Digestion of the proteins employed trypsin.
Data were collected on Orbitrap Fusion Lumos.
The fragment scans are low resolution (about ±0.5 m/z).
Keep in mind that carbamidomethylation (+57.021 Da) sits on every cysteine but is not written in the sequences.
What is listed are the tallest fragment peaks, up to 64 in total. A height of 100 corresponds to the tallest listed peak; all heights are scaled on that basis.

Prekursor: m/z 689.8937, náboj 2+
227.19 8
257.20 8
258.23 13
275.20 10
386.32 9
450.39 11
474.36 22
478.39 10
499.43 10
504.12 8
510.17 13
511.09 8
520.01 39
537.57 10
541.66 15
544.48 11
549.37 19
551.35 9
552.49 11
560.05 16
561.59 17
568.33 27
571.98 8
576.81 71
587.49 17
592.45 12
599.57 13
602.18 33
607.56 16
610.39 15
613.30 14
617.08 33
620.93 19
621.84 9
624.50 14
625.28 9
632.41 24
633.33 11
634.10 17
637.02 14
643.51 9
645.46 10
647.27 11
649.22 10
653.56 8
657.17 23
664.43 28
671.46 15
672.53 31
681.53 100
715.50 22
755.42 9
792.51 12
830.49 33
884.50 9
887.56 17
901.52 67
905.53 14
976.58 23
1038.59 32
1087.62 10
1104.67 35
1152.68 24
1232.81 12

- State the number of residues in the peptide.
  Its length is 12 residues.

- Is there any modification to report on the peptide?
  Nope.

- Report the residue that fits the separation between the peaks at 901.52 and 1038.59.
  The gap is 137.07, which matches histidine (H), residue mass 137.06.

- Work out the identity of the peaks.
  275.20 y2 +QK | 474.36 y4 +AQ | 587.49 y5 +L | 715.50 y6 +K | 830.49 y7 +D | 901.52 y8 +A | 1038.59 y9 +H | 520.01 y9++ | 1152.68 y10 +N | 576.81 y10++ | 227.19 b2 +LL | 478.39 b4 +NH | 549.37 b5 +A | 664.43 b6 +D | 792.51 b7 +K | 905.53 b8 +L | 976.58 b9 +A | 1104.67 b10 +Q | 1232.81 b11 +Q | 617.08 b11++ | 257.20 y2-H2O | 258.23 y2-NH3 | 884.50 y8-NH3 | 647.27 b6-NH3 | 887.56 b8-H2O | 1087.62 b10-NH3 | 450.39 a4

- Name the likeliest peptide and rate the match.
  - LLNHADKLAQQK (0.99)